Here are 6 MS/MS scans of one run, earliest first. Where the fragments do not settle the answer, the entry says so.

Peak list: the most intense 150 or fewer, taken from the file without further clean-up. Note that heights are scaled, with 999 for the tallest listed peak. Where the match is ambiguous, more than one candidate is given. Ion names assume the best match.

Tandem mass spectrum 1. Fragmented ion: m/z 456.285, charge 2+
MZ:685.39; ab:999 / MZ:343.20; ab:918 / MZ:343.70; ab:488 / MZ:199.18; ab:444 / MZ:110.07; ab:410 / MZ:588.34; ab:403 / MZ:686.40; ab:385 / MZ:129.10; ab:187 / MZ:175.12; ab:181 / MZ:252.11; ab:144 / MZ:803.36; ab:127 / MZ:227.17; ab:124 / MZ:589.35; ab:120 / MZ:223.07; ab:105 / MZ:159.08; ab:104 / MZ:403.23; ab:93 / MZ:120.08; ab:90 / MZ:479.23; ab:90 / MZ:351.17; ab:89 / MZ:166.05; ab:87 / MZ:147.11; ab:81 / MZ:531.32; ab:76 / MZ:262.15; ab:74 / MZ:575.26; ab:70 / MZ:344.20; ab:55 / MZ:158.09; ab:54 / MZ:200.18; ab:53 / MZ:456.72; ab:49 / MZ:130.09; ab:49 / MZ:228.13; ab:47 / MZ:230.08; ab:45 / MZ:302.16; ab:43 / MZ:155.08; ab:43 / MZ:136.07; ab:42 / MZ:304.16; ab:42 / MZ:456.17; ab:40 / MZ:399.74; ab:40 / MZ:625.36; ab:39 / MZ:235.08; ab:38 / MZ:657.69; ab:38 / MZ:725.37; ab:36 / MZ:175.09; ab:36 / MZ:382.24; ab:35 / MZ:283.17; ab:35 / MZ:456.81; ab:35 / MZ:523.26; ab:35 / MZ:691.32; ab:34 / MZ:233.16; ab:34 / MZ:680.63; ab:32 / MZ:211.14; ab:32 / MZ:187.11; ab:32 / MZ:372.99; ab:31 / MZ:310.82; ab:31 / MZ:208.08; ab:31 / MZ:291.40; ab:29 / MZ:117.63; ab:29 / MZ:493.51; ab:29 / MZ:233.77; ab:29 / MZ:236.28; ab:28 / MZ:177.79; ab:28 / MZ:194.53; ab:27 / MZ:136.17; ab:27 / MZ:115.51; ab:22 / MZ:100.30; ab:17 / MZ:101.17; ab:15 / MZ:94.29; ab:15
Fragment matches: 155.08 is int(PG), 158.09 is y1-NH3, 175.12 is y1, 199.18 is a2, 200.18 is a2 13C, 211.14 is int(LP), 227.17 is b2, 283.17 is int(PGK), 304.16 is y2, 343.20 is y6^2+, 343.70 is y6^2+ 13C, 344.20 is y6^2+ 13C2, 382.24 is int(PGKV), 399.74 is y7^2+, 403.23 is y3, 531.32 is y4, 588.34 is y5, 589.35 is y5 13C, 685.39 is y6, 686.40 is y6 13C
Best candidate: ILPGKVQ(deam)R
Posterior probability: 0.99
Formula: C41H74N12O11 | Monoisotopic mass: 910.5600 Da | Protein's organism: Flavobacterium johnsoniae

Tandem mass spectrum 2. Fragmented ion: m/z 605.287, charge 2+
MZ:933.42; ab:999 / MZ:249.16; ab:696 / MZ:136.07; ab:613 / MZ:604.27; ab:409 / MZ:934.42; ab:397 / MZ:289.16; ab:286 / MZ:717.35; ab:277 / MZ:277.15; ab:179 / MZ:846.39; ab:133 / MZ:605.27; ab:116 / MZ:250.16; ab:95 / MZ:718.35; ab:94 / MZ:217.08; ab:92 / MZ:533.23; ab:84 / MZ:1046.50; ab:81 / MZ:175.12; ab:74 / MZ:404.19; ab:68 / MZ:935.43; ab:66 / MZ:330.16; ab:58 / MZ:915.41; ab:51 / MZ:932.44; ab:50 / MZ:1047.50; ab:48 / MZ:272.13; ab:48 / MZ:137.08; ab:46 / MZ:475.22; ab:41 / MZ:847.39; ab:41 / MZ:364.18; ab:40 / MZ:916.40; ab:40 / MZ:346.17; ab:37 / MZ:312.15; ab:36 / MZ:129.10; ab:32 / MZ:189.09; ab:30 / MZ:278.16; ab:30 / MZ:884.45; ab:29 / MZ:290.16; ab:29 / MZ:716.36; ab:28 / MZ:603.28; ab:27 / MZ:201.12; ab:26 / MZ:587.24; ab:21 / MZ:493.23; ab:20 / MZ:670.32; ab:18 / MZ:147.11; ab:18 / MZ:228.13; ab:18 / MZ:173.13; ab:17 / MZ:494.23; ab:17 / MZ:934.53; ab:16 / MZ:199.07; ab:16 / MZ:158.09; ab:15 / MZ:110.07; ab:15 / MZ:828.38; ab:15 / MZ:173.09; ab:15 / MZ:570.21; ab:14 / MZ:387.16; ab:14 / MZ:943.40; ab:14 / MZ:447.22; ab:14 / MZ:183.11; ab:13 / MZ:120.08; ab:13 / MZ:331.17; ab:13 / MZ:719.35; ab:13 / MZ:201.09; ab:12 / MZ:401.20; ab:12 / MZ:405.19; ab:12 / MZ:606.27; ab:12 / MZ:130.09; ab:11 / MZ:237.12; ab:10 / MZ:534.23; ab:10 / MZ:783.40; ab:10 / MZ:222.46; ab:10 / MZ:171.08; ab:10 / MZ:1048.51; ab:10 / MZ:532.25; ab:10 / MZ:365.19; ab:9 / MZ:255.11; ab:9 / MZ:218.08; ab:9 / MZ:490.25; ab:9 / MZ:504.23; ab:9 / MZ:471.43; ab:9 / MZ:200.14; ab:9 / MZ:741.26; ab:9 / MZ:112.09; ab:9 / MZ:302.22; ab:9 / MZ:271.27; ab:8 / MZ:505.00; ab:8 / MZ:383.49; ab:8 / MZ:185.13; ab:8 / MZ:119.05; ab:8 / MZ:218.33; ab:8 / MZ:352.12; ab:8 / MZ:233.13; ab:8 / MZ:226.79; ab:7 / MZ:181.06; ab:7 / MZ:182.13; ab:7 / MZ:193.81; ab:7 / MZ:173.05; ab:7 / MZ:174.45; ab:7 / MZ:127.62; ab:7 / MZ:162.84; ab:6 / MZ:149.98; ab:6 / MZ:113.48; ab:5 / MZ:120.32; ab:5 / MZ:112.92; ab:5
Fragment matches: 112.09 is R-NH3 immonium, 136.07 is Y immonium, 137.08 is Y immonium 13C, 158.09 is y1-NH3, 173.09 is int(AE-CO), 173.13 is int(LS-CO), 175.12 is y1, 183.11 is int(LS-H2O), 185.13 is int(IA), 189.09 is int(SE-CO), 199.07 is int(SE-H2O), 201.09 is int(AE), 201.12 is int(LS), 217.08 is int(SE), 218.08 is int(SE) 13C, 249.16 is a2, 250.16 is a2 13C, 272.13 is y2-NH3, 277.15 is b2, 278.16 is b2 13C, 289.16 is y2, 290.16 is y2 13C, 312.15 is int(LSE-H2O), 330.16 is int(LSE), 331.17 is int(LSE) 13C, 346.17 is b3-H2O, 364.18 is b3, 365.19 is b3 13C, 387.16 is y3-NH3, 401.20 is int(SEIA), 404.19 is y3, 405.19 is y3 13C, 475.22 is b4-H2O, 493.23 is b4, 533.23 is y4, 534.23 is y4 13C, 587.24 is y5-NH3, 717.35 is y6, 718.35 is y6 13C, 719.35 is y6 13C2, 828.38 is y7-H2O, 846.39 is y7, 847.39 is y7 13C, 915.41 is y8-H2O, 916.40 is y8-NH3, 933.42 is y8, 934.42 is y8 13C, 935.43 is y8 13C2, 1046.50 is y9, 1047.50 is y9 13C, 1048.51 is y9 13C2
Best candidate: YLSEIAEN(deam)NR
Posterior probability: 0.99
Formula: C51H80N14O20 | Monoisotopic mass: 1208.5673 Da | Protein's organism: Flavobacterium johnsoniae

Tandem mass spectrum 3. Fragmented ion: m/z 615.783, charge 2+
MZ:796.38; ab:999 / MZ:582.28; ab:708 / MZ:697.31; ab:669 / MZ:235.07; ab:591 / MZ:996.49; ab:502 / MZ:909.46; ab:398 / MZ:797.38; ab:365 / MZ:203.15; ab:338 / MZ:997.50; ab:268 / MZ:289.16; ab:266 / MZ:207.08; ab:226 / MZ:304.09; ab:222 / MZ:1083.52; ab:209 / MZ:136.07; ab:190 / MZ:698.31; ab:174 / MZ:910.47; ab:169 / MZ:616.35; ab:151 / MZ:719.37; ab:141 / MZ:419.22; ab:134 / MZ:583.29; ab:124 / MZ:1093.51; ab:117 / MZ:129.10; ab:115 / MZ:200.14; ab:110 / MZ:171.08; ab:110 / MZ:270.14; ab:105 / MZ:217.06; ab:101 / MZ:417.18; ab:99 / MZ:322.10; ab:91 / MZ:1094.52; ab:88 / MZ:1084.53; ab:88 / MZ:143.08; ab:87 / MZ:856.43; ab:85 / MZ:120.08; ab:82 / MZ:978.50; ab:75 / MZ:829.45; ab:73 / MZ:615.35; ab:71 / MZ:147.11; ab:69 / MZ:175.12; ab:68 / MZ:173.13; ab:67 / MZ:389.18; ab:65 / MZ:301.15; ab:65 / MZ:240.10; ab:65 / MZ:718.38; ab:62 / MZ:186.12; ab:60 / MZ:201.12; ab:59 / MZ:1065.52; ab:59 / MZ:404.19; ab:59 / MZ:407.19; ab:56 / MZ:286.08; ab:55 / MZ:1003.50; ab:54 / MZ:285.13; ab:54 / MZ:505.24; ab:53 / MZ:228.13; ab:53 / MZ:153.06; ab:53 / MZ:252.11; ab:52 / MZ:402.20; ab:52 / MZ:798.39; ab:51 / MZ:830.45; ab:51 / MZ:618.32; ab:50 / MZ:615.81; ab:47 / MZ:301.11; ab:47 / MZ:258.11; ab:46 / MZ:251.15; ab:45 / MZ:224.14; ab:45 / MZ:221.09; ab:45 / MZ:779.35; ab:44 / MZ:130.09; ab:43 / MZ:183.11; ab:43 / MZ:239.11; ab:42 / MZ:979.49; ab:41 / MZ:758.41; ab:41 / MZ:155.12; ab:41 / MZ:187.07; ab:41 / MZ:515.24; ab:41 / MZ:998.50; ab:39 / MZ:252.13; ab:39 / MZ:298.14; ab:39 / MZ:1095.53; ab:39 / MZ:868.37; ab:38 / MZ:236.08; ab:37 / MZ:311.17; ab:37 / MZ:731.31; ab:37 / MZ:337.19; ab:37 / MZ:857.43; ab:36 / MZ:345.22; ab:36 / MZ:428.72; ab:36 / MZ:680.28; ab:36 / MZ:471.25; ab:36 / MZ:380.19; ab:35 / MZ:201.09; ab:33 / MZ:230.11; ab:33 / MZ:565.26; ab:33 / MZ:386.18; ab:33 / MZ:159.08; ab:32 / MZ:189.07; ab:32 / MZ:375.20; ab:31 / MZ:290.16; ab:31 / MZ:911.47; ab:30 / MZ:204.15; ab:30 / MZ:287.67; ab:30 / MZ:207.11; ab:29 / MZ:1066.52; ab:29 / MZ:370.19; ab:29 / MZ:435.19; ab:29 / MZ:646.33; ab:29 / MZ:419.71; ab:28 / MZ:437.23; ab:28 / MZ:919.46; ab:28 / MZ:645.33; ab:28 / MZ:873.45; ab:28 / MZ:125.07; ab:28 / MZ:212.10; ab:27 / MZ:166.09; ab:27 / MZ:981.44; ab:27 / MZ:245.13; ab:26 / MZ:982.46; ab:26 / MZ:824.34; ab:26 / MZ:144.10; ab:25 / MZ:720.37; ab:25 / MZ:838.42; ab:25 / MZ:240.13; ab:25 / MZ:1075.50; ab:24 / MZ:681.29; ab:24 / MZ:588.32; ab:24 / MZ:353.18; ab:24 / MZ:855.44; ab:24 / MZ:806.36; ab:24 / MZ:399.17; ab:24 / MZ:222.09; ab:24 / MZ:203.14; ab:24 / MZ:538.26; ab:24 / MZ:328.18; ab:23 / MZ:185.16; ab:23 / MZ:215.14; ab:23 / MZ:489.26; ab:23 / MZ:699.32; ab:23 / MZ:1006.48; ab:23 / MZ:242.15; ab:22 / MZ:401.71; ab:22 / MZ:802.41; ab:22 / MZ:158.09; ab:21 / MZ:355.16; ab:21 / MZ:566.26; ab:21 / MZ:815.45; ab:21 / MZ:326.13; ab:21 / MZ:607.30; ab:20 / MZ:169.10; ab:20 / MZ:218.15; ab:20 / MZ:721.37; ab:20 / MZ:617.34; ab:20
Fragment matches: 136.07 is Y immonium, 171.08 is b2-CH4SO, 173.13 is int(SI-CO), 183.11 is int(SI-H2O), 186.12 is y1-NH3, 201.12 is int(SI), 203.15 is y1, 204.15 is y1 13C, 207.08 is a2, 217.06 is b2-H2O, 235.07 is b2, 236.08 is b2 13C, 258.11 is b3-CH4SO, 301.15 is y2-NH3, 304.09 is b3-H2O, 322.10 is b3, 328.18 is int(IVD), 402.20 is y3-NH3, 407.19 is a4, 417.18 is b4-H2O, 419.22 is y3, 435.19 is b4, 565.26 is y4-NH3, 566.26 is y4-NH3 13C, 582.28 is y4, 583.29 is y4 13C, 680.28 is y5-NH3, 681.29 is y5-NH3 13C, 697.31 is y5, 698.31 is y5 13C, 699.32 is y5 13C2, 779.35 is y6-NH3, 796.38 is y6, 797.38 is y6 13C, 798.39 is y6 13C2, 909.46 is y7, 910.47 is y7 13C, 911.47 is y7 13C2, 996.49 is y8, 997.50 is y8 13C, 998.50 is y8 13C2, 1065.52 is y9-H2O, 1066.52 is y9-H2O 13C, 1083.52 is y9, 1084.53 is y9 13C
Best candidate: M(ox)SSIVDYTDR(me2)
Posterior probability: 0.90
Formula: C51H83N13O20S | Monoisotopic mass: 1229.5598 Da | Protein's organism: Flavobacterium johnsoniae

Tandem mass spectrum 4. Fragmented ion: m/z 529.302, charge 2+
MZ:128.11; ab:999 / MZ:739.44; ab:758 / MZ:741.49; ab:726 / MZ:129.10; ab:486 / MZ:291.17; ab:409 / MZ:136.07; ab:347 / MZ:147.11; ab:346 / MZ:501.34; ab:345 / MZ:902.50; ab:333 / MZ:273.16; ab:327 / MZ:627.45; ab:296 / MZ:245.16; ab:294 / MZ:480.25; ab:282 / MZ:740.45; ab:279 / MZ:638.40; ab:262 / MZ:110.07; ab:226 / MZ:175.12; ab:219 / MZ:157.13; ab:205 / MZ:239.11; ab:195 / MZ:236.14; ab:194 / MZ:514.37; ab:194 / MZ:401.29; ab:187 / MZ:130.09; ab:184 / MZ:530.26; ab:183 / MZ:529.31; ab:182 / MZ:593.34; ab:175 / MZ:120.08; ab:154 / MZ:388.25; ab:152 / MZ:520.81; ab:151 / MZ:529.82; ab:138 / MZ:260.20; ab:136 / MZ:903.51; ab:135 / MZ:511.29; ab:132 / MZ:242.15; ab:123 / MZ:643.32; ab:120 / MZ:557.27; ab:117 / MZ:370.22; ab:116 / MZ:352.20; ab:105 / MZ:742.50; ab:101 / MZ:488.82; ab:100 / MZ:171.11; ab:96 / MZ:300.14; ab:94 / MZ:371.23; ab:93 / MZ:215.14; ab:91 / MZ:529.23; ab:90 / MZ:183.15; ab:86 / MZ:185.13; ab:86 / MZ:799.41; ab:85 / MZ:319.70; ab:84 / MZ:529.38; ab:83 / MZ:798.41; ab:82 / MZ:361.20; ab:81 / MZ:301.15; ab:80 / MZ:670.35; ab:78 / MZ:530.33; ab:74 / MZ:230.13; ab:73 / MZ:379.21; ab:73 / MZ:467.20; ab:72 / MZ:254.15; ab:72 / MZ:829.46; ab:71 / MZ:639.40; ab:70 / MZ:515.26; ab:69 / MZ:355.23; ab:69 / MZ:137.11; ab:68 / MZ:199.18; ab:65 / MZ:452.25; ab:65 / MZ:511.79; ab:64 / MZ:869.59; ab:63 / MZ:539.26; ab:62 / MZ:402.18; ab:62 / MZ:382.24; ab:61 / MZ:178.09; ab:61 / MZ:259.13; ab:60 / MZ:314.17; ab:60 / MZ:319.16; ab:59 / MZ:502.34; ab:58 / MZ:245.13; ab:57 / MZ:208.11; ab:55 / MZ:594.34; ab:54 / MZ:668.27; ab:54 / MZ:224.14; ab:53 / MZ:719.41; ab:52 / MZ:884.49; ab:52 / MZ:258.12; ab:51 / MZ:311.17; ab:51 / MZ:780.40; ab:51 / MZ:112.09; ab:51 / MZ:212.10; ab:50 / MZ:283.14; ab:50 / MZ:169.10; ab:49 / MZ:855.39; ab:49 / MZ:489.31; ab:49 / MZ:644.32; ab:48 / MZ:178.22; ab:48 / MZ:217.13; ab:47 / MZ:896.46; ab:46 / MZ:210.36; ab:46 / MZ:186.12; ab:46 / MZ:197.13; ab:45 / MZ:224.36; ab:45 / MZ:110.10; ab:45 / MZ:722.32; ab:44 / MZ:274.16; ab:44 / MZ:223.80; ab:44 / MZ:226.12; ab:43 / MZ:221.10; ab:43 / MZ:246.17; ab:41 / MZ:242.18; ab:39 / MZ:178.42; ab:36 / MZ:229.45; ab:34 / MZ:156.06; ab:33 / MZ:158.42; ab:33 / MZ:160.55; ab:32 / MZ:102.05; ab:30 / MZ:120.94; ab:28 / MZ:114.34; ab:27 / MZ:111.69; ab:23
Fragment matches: 110.07 is H immonium, 128.11 is a1, 129.10 is y1-H2O, 130.09 is y1-NH3, 136.07 is Y immonium, 147.11 is y1, 221.10 is int(TH-H2O), 239.11 is int(TH), 242.15 is int(LQ), 242.18 is y2-H2O, 260.20 is y2, 291.17 is a2, 301.15 is b2-H2O, 319.16 is b2, 319.70 is y5^2+, 352.20 is int(THL), 355.23 is int(LQI), 370.22 is y6^2+, 379.21 is int(HLQ), 388.25 is y3, 402.18 is int(YTH), 480.25 is int(THLQ), 501.34 is y4, 502.34 is y4 13C, 515.26 is int(YTHL), 539.26 is b4-H2O, 557.27 is b4, 638.40 is y5, 639.40 is y5 13C, 670.35 is b5, 739.44 is y6, 740.45 is y6 13C, 780.40 is b6-H2O, 798.41 is b6, 799.41 is b6 13C, 884.49 is y7-H2O, 902.50 is y7, 903.51 is y7 13C
Best candidate: (ac)-LYTHLQIK
Posterior probability: 0.85
Formula: C50H80N12O13 | Monoisotopic mass: 1056.5968 Da | Protein's organism: Flavobacterium johnsoniae

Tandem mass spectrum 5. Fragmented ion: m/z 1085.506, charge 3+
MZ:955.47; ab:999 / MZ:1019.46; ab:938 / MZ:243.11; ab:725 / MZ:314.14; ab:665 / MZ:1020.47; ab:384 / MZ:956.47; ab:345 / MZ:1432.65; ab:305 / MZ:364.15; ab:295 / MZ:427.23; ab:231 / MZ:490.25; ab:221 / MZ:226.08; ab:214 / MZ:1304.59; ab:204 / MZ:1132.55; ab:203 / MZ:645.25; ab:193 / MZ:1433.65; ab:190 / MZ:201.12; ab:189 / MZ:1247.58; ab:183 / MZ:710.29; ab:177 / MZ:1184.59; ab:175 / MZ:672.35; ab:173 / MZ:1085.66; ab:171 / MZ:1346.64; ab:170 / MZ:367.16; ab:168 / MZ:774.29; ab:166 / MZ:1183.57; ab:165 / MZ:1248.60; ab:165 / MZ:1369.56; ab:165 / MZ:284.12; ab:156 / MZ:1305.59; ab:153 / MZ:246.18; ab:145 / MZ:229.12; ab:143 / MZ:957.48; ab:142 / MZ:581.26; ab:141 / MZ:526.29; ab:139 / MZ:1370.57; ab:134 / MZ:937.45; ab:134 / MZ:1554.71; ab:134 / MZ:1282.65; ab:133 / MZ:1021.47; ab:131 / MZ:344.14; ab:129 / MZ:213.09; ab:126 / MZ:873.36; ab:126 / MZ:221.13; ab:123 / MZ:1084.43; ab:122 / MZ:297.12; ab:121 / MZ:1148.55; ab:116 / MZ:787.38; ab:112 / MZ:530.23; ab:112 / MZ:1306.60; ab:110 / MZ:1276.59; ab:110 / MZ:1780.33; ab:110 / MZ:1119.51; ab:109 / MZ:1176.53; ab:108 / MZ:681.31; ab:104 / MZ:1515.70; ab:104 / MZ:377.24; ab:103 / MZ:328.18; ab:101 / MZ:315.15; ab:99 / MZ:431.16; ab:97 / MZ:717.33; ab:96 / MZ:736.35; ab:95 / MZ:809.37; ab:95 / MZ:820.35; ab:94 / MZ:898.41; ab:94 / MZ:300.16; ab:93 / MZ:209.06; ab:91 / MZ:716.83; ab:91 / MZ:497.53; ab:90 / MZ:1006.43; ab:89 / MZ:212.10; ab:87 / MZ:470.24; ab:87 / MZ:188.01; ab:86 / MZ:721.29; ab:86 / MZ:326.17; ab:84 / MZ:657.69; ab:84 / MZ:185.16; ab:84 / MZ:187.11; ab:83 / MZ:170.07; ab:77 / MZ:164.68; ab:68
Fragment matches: 201.12 is int(DI-CO), 226.08 is b2-NH3, 229.12 is int(DI), 243.11 is b2, 246.18 is y2, 284.12 is int(PAD), 297.12 is b3-NH3, 314.14 is b3, 315.15 is b3 13C, 326.17 is int(DIP), 328.18 is int(DIV), 344.14 is int(VDE), 364.15 is int(TFD), 427.23 is b4, 431.16 is int(PADM(ox)), 490.25 is y4, 526.29 is b5, 530.23 is int(PADM(ox)V), 645.25 is int(PADM(ox)VD), 672.35 is y6-CH4SO, 681.31 is b12^2+, 716.83 is b13^2+, 717.33 is b13^2+ 13C, 736.35 is y6, 787.38 is y7-CH4SO, 898.41 is b16^2+, 955.47 is y9-CH4SO, 956.47 is y9-CH4SO 13C, 957.48 is y9-CH4SO 13C2, 1019.46 is y9, 1020.47 is y9 13C, 1021.47 is y9 13C2, 1132.55 is y10, 1148.55 is a10, 1176.53 is b10, 1183.57 is y11-CH4SO, 1247.58 is y11, 1282.65 is y12-CH4SO, 1304.59 is b11, 1305.59 is b11 13C, 1306.60 is b11 13C2, 1346.64 is y12, 1432.65 is b13, 1433.65 is b13 13C, 1515.70 is b14-H2O, 1554.71 is b28^2+
Best candidate: NQAIVWHD(-h2o)ETQGATFDIVDIPADM(ox)VDEVK
Posterior probability: 0.40
Alternative assignments: NQAIVWHDET(-h2o)QGATFDIVDIPADM(ox)VDEVK (prob. 0.25); NQAIVWHDE(-h2o)TQGATFDIVDIPADM(ox)VDEVK (prob. 0.20)
Protein's organism: Flavobacterium johnsoniae

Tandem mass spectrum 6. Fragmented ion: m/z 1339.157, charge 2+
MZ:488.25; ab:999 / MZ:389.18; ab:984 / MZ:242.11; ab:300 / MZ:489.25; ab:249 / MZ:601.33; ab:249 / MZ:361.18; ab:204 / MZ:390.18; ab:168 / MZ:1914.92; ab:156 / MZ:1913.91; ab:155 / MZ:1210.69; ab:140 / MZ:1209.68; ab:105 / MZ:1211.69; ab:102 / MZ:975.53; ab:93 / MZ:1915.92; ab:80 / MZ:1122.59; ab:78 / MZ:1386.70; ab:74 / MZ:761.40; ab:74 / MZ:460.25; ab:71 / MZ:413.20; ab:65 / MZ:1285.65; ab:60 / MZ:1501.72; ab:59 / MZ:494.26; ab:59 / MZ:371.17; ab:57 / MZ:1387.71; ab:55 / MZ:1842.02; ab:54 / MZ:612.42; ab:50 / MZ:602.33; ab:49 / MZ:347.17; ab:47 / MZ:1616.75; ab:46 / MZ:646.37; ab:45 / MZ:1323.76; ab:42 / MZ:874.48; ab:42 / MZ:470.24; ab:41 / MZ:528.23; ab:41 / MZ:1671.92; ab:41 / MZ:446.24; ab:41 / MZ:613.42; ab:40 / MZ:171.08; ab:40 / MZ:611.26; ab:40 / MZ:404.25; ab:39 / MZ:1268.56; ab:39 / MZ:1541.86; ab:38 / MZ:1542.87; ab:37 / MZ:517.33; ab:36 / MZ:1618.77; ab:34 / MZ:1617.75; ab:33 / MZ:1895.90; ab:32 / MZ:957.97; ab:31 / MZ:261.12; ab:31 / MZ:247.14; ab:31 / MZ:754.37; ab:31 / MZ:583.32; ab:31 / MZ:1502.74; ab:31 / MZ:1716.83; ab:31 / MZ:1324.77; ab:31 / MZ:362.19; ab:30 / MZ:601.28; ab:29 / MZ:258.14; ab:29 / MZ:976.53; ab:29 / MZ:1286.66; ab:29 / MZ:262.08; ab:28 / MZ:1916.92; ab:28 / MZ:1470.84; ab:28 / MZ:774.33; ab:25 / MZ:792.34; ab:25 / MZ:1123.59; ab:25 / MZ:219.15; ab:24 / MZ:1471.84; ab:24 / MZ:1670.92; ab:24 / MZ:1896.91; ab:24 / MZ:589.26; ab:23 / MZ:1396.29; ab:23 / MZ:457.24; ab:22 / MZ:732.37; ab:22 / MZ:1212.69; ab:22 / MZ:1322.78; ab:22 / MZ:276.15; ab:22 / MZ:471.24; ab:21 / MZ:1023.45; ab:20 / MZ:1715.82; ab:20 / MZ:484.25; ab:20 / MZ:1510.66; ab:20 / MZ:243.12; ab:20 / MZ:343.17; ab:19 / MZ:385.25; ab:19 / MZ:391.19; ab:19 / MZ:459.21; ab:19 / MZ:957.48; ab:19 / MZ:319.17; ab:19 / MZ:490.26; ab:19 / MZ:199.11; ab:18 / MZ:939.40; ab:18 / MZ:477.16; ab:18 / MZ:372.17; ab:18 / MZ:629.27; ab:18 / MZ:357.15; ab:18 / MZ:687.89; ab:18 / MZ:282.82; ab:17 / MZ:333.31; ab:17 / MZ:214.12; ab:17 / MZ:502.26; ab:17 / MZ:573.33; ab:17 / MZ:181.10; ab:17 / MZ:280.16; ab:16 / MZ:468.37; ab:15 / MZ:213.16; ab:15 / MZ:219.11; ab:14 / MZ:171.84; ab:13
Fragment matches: 171.08 is b2, 181.10 is int(PT-H2O), 199.11 is int(PT), 213.16 is int(VL), 214.12 is a3, 219.11 is int(AF), 219.15 is int(FV-CO), 242.11 is b3, 243.12 is b3 13C, 247.14 is int(FV), 258.14 is y2-H2O, 261.12 is int(YP), 276.15 is y2, 361.18 is a4, 362.19 is a4 13C, 371.17 is b4-H2O, 372.17 is b4-H2O 13C, 389.18 is b4, 390.18 is b4 13C, 391.19 is b4 13C2, 404.25 is y3, 413.20 is int(PTVD), 459.21 is int(TLDE), 460.25 is a5, 470.24 is b5-H2O, 471.24 is int(LDEL), 488.25 is b5, 489.25 is b5 13C, 490.26 is b5 13C2, 517.33 is y4, 528.23 is int(PTVDD), 573.33 is a6, 583.32 is b6-H2O, 601.33 is b6, 602.33 is b6 13C, 646.37 is y5, 761.40 is y6, 874.48 is y7, 975.53 is y8, 976.53 is y8 13C, 1122.59 is y9, 1123.59 is y9 13C, 1285.65 is y10, 1286.66 is y10 13C, 1386.70 is y11, 1387.71 is y11 13C, 1501.72 is y12, 1616.75 is y13, 1617.75 is y13 13C, 1618.77 is y13 13C2, 1715.82 is y14, 1716.83 is y14 13C, 1895.90 is y16-H2O, 1896.91 is y16-H2O 13C, 1913.91 is y16, 1914.92 is y16 13C, 1915.92 is y16 13C2, 1916.92 is y16 13C3
Best candidate: (ac)-AGAFVLYPTVDDTYFTLDELKEK
Posterior probability: 0.90
Formula: C125H185N25O40 | Monoisotopic mass: 2676.3211 Da | Protein's organism: Flavobacterium johnsoniae

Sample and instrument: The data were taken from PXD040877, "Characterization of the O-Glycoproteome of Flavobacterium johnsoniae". organism=Flavobacterium johnsoniae UW101. Recorded for this sample: strain: UW101; material: soluble fraction; extract: SDS-PAGE gel bands, trypsin digest. The proteins underwent trypsin digestion. Spectra were acquired on Orbitrap Fusion Lumos.